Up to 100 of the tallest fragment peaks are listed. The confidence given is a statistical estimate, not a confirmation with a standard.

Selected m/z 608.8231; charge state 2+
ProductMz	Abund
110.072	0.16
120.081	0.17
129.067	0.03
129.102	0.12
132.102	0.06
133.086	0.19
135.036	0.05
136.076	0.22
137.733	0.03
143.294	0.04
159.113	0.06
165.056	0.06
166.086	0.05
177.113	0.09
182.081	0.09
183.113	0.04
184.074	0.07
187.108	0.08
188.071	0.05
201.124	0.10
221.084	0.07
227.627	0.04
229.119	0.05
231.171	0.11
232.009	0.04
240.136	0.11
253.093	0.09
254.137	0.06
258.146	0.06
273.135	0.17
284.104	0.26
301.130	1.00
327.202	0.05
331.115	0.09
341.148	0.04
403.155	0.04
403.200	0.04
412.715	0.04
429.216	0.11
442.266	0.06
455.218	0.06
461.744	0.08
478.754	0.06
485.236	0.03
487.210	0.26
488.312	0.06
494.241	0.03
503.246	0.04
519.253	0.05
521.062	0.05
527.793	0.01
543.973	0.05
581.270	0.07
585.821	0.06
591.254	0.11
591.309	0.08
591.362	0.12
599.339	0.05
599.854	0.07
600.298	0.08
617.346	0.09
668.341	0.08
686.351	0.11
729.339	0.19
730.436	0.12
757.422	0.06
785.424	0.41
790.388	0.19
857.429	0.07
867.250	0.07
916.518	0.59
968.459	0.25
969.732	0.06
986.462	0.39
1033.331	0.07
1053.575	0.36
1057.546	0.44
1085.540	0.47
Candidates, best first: {"YHWLEKEVI": "near certain, 99%"}
Modified residues: none
Monoisotopic mass: 1215.6288 Da
Mass error: +2.3 ppm
Explained intensity: 57%
Bonds covered: 8 of 8
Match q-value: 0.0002
Neutral mass: 1215.632 Da
Annotation:
* 132.10 = y1 +I
* 231.17 = y2 +V
* 488.31 = y4 +KE
* 617.35 = y5 +E
* 730.44 = y6 +L
* 916.52 = y7 +W
* 1053.58 = y8 +H
* 301.13 = b2 +YH
* 487.21 = b3 +W
* 600.30 = b4 +L
* 729.34 = b5 +E
* 857.43 = b6 +K
* 429.22 = b6^2+
* 986.46 = b7 +E
* 1085.54 = b8 +V
* 599.34 = y5-H2O
* 968.46 = b7-H2O
* 485.24 = b7-NH3^2+
* 273.14 = a2
* 1057.55 = a8
* 201.12 = EV-CO internal
* 229.12 = EV internal
* 240.14 = EK-H2O internal
* 258.15 = EK internal
* 110.07 = Imm-H
* 136.08 = Imm-Y

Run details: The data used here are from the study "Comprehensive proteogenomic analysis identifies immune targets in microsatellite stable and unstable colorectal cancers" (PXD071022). Origin (species): Homo sapiens. Conditions of this sample: material: primary tumor tissue (colon); clinical group: colorectal adenocarcinoma; extract: HLA class I peptides (W6/32 immunoprecipitation). Digestion: none; peptides measured without protease treatment. Mass spectrometer: Orbitrap Ascend.